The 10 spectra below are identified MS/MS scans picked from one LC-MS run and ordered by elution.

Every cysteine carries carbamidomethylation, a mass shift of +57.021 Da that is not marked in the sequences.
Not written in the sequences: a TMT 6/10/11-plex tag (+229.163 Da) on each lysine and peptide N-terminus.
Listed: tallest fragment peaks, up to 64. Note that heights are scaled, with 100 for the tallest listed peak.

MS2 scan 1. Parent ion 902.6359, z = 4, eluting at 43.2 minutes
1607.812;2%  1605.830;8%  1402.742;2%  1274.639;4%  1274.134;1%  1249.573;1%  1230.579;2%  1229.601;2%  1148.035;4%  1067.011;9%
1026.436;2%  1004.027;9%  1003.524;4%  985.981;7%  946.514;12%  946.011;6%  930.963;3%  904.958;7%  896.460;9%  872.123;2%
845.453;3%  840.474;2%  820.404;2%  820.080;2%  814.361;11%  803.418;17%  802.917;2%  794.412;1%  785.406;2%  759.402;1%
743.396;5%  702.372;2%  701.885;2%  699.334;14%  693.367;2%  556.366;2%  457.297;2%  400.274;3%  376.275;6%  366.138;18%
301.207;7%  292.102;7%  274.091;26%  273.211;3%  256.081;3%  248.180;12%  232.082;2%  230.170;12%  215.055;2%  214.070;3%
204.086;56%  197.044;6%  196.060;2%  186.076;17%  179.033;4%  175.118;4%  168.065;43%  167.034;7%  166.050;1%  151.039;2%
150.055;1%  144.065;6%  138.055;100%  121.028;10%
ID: N[+2204.7724]ATQHMDK (fairly high, 90%)
Fragment matches: y1+ = 376.28, y4+ = 759.40, oxonium HexNAc fragment = 138.06, oxonium HexNAc fragment = 144.07, oxonium HexNAc-2H2O = 168.07, oxonium HexNAc-H2O = 186.08, oxonium HexNAc = 204.09, oxonium NeuAc-H2O = 274.09, oxonium NeuAc = 292.10, oxonium HexHexNAc = 366.14, Y0++ = 701.89, Y1++ = 803.42, Y2++ = 904.96, Y3++ = 985.98, Y4++ = 1067.01, Y5++ = 1148.04, Y0+ = 1402.74, Y1+ = 1605.83, whole tag = 230.17

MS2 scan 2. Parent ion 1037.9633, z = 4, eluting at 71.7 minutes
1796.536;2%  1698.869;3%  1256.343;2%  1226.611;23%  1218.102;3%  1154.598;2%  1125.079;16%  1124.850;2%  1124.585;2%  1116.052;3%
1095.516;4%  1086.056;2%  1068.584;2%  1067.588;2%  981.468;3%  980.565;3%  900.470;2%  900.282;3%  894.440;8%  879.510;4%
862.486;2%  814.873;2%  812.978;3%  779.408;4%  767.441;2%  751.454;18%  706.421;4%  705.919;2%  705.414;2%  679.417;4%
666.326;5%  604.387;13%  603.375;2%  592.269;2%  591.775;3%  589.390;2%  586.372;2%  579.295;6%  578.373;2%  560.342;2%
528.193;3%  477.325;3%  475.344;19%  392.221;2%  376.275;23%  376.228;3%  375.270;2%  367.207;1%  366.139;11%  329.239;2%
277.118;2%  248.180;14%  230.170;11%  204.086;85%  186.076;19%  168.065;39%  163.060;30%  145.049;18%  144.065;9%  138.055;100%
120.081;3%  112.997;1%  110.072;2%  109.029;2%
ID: FSDSLDSNSSTQFEVK plus an N-glycan near 1899 Da; its composition is open, taking the precursor as the M+1 isotope peak (fairly high, 90%)
Fragment matches: y1+ = 376.28, y2+ = 475.34, y3+ = 604.39, y4+ = 751.45, y4++ = 376.23, y5+ = 879.51, y6+ = 980.57, y7+ = 1067.59, b3+ = 579.30, b4+ = 666.33, b5+ = 779.41, b6+ = 894.44, b7+ = 981.47, b8+ = 1095.52, y3-H2O+ = 586.37, y5-NH3+ = 862.49, oxonium HexNAc fragment = 138.06, oxonium HexNAc fragment = 144.07, oxonium HexNAc-2H2O = 168.07, oxonium HexNAc-H2O = 186.08, oxonium HexNAc = 204.09, oxonium HexHexNAc = 366.14, oxonium Hex2HexNAc = 528.19, Y0++ = 1125.08, Y1++ = 1226.61, internal FE = 277.12, imm F = 120.08, whole tag = 230.17, y7+ isotope = 1068.58

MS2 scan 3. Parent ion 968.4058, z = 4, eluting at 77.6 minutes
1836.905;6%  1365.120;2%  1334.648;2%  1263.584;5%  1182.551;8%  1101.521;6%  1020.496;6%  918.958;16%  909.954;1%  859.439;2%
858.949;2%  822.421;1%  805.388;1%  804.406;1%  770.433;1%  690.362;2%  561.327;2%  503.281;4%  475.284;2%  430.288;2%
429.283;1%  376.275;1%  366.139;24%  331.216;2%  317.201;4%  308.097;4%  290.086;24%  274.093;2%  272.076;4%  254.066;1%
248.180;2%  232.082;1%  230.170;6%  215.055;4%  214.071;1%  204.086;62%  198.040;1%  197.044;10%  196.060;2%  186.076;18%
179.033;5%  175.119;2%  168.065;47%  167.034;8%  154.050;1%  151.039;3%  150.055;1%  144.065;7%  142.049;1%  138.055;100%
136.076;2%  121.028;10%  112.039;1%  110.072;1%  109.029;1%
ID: SWPAVGN[+2236.7623]CSSAIR (fairly high, 90%)
Fragment matches: y1+ = 175.12, b1+ = 317.20, b2+ = 503.28, b5+ = 770.43, b8+ = 1101.52, a2+ = 475.28, oxonium HexNAc fragment = 138.06, oxonium HexNAc fragment = 144.07, oxonium HexNAc-2H2O = 168.07, oxonium HexNAc-H2O = 186.08, oxonium HexNAc = 204.09, oxonium NeuGc-H2O = 290.09, oxonium NeuGc = 308.10, oxonium HexHexNAc = 366.14, Y1++ = 918.96, Y2++ = 1020.50, Y4++ = 1182.55, Y5++ = 1263.58, Y1+ = 1836.91, whole tag = 230.17

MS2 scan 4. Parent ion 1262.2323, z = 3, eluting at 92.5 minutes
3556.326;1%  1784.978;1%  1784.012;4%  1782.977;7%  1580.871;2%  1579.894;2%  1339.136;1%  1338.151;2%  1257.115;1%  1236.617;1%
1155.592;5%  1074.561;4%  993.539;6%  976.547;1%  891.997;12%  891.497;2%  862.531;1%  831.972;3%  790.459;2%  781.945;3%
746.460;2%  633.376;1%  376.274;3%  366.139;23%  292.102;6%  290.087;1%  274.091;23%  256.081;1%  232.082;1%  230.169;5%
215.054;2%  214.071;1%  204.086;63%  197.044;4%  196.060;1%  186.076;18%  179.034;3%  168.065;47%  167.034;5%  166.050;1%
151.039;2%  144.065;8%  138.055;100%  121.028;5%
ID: FN[+2204.7724]LTEIQEK (fairly high, 90%)
Fragment matches: y1+ = 376.27, y3+ = 633.38, y4+ = 746.46, y6+ = 976.55, oxonium HexNAc fragment = 138.06, oxonium HexNAc fragment = 144.07, oxonium HexNAc-2H2O = 168.07, oxonium HexNAc-H2O = 186.08, oxonium HexNAc = 204.09, oxonium NeuAc-H2O = 274.09, oxonium NeuAc = 292.10, oxonium HexHexNAc = 366.14, Y0++ = 790.46, Y1++ = 892.00, Y2++ = 993.54, Y3++ = 1074.56, Y4++ = 1155.59, Y5++ = 1236.62, Y0+ = 1579.89, Y1+ = 1782.98, whole tag = 230.17

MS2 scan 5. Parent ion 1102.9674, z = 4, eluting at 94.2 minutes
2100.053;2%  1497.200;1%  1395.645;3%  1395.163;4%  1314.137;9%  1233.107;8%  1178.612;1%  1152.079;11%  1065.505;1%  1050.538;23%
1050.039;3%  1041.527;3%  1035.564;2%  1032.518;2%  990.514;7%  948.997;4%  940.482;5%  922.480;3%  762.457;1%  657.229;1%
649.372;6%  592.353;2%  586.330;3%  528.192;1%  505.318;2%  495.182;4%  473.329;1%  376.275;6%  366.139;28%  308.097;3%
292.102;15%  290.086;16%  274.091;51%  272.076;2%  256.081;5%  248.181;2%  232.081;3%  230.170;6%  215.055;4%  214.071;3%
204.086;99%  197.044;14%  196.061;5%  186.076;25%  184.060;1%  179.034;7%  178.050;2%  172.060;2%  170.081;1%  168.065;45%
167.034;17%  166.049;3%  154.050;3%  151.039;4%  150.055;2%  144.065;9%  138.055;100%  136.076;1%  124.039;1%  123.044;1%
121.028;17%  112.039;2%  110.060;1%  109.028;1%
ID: N[+2511.8628]SSLCALCIGSEK (fairly high, 90%)
Fragment matches: y1+ = 376.28, y2+ = 505.32, y3+ = 592.35, y4+ = 649.37, y5+ = 762.46, y6+ = 922.48, y7+ = 1035.56, oxonium HexNAc fragment = 138.06, oxonium HexNAc fragment = 144.07, oxonium HexNAc-2H2O = 168.07, oxonium HexNAc-H2O = 186.08, oxonium HexNAc = 204.09, oxonium NeuAc-H2O = 274.09, oxonium NeuGc-H2O = 290.09, oxonium NeuAc = 292.10, oxonium NeuGc = 308.10, oxonium HexHexNAc = 366.14, oxonium Hex2HexNAc = 528.19, oxonium HexHexNAcNeuAc = 657.23, Y0++ = 949.00, Y1++ = 1050.54, Y2++ = 1152.08, Y3++ = 1233.11, Y4++ = 1314.14, Y5++ = 1395.16, Y1+ = 2100.05, whole tag = 230.17

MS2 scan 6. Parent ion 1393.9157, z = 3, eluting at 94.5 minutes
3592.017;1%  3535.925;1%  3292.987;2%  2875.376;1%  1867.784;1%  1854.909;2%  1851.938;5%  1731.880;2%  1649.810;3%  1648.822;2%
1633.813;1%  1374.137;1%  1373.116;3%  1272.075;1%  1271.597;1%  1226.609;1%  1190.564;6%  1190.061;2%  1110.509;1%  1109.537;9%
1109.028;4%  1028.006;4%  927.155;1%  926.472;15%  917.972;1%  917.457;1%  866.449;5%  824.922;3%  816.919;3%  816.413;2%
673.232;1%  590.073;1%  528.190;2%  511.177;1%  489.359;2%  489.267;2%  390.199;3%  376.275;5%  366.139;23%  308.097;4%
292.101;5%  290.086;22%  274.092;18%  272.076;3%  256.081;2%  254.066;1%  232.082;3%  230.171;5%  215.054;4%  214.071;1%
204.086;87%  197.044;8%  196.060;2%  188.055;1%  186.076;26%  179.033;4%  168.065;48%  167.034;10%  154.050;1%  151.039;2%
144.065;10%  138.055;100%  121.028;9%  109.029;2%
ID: CVYNCSFIK carrying about 2530 Da of N-glycan of unsettled composition, taking the precursor as the M+1 isotope peak (fairly high, 90%)
Fragment matches: y1+ = 376.28, y2+ = 489.36, b1+ = 390.20, b2+ = 489.27, y5-NH3+ = 866.45, oxonium HexNAc fragment = 138.06, oxonium HexNAc fragment = 144.07, oxonium HexNAc-2H2O = 168.07, oxonium HexNAc-H2O = 186.08, oxonium HexNAc = 204.09, oxonium NeuAc-H2O = 274.09, oxonium NeuAc = 292.10, oxonium HexHexNAc = 366.14, oxonium Hex2HexNAc = 528.19, Y0++ = 824.92, Y1++ = 926.47, Y2++ = 1028.01, Y3++ = 1109.03, Y4++ = 1190.06, Y1+ = 1851.94, whole tag = 230.17, Y3++ isotope = 1109.54, Y4++ isotope = 1190.56

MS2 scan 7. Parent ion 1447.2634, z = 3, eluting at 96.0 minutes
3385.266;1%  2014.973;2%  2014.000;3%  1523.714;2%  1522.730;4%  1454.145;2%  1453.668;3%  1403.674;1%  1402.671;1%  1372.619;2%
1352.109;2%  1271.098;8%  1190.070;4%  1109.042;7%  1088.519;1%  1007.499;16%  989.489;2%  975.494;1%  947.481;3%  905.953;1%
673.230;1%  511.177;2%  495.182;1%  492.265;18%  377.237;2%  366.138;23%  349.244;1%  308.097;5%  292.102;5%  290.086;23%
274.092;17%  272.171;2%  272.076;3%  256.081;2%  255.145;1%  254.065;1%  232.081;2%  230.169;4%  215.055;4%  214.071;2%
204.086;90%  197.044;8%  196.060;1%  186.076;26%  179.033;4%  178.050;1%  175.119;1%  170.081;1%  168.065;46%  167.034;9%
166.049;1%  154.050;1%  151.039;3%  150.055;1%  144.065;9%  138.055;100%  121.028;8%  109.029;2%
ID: FDPVTGEVN[+2527.8577]STYPR selected as M+1 (fairly high, 90%)
Fragment matches: y1+ = 175.12, y2+ = 272.17, b1+ = 377.24, b2+ = 492.27, b7+ = 975.49, y2-NH3+ = 255.15, b12-NH3+ = 1522.73, a1+ = 349.24, oxonium HexNAc fragment = 138.06, oxonium HexNAc fragment = 144.07, oxonium HexNAc-2H2O = 168.07, oxonium HexNAc-H2O = 186.08, oxonium HexNAc = 204.09, oxonium NeuAc-H2O = 274.09, oxonium NeuGc-H2O = 290.09, oxonium NeuAc = 292.10, oxonium NeuGc = 308.10, oxonium HexHexNAc = 366.14, Y0++ = 905.95, Y1++ = 1007.50, Y2++ = 1109.04, Y3++ = 1190.07, Y4++ = 1271.10, Y5++ = 1352.11, Y1+ = 2014.00, whole tag = 230.17

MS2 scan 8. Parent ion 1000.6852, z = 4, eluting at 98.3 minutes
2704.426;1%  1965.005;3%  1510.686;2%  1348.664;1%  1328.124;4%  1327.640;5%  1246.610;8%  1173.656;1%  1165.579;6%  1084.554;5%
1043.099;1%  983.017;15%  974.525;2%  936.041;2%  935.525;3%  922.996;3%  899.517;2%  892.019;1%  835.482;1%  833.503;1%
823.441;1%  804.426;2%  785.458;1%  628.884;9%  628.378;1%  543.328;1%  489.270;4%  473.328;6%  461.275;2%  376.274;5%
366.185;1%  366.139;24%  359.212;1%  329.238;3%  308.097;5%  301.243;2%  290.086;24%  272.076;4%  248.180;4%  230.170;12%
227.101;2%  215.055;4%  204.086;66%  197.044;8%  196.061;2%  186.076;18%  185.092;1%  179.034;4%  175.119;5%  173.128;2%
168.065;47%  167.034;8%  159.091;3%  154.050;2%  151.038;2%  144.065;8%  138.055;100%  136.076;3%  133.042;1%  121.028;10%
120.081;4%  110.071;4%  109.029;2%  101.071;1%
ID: VCPFAGILEN[+2236.7623]GTVR selected as M+1 (fairly high, 90%)
Fragment matches: y1+ = 175.12, b1+ = 329.24, b2+ = 489.27, b5+ = 804.43, b7+ = 974.53, a1+ = 301.24, a2+ = 461.28, oxonium HexNAc fragment = 138.06, oxonium HexNAc fragment = 144.07, oxonium HexNAc-2H2O = 168.07, oxonium HexNAc-H2O = 186.08, oxonium HexNAc = 204.09, oxonium NeuGc-H2O = 290.09, oxonium NeuGc = 308.10, oxonium HexHexNAc = 366.14, Y1++ = 983.02, Y2++ = 1084.55, Y3++ = 1165.58, Y4++ = 1246.61, Y5++ = 1327.64, Y1+ = 1965.01, imm F = 120.08, imm C(cam) = 133.04, whole tag = 230.17

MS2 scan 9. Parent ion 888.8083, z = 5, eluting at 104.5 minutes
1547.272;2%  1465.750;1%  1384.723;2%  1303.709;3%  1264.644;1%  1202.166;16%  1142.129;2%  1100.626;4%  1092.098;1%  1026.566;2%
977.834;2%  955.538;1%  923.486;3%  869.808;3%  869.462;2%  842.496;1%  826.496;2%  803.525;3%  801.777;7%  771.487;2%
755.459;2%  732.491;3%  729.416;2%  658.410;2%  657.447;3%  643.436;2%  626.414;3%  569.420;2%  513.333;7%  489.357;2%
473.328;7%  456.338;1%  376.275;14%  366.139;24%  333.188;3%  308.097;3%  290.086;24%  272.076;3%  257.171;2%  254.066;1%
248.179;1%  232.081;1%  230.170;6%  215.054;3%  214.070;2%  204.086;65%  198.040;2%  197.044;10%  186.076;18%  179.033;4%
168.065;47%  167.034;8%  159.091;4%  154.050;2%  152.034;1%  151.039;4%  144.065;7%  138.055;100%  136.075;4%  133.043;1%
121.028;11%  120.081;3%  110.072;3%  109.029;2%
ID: GLGFNLTELAEAEIHK carrying about 2239 Da of N-glycan of unsettled composition, taking the precursor as the M+1 isotope peak (fairly high, 90%)
Fragment matches: y1+ = 376.28, y2+ = 513.33, y2++ = 257.17, y3+ = 626.41, y4+ = 755.46, y5+ = 826.50, y6+ = 955.54, y7+ = 1026.57, oxonium HexNAc fragment = 138.06, oxonium HexNAc fragment = 144.07, oxonium HexNAc-2H2O = 168.07, oxonium HexNAc-H2O = 186.08, oxonium HexNAc = 204.09, oxonium HexHexNAc = 366.14, Y1+++ = 801.78, Y2+++ = 869.46, Y3+++ = 923.49, Y0++ = 1100.63, Y1++ = 1202.17, Y2++ = 1303.71, Y3++ = 1384.72, Y4++ = 1465.75, imm H = 110.07, imm F = 120.08, whole tag = 230.17

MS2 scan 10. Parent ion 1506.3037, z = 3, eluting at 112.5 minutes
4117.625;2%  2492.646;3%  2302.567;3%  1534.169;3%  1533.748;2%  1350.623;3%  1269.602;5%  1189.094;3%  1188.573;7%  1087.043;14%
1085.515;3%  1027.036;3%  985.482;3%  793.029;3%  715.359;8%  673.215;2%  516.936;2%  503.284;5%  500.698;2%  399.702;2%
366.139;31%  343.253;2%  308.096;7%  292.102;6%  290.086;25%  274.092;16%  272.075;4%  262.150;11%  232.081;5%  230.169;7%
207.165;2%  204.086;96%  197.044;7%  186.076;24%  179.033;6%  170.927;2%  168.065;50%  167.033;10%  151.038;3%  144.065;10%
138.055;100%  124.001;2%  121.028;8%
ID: LCPDCPLLAPLN[+2544.8730]DSR selected as M+2 (fairly high, 90%)
Fragment matches: y2+ = 262.15, b1+ = 343.25, b2+ = 503.28, b4+ = 715.36, oxonium HexNAc fragment = 138.06, oxonium HexNAc fragment = 144.07, oxonium HexNAc-2H2O = 168.07, oxonium HexNAc-H2O = 186.08, oxonium HexNAc = 204.09, oxonium NeuAc-H2O = 274.09, oxonium NeuGc-H2O = 290.09, oxonium NeuAc = 292.10, oxonium NeuGc = 308.10, oxonium HexHexNAc = 366.14, Y1++ = 1087.04, Y2++ = 1188.57, Y3++ = 1269.60, Y4++ = 1350.62, whole tag = 230.17

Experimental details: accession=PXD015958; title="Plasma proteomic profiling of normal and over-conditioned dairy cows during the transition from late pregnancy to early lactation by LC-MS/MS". The analysed material came from Bos taurus. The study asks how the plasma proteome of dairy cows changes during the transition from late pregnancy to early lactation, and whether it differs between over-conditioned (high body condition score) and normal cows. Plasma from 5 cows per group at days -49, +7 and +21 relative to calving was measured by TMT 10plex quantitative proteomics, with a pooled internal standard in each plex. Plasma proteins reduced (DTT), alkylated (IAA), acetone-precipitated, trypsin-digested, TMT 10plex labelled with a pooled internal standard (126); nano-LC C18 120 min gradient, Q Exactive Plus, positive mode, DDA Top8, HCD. Experimental condition: strain: Holstein; material: blood plasma. Protein digestion was performed with trypsin. The peptides were measured on Q Exactive Plus.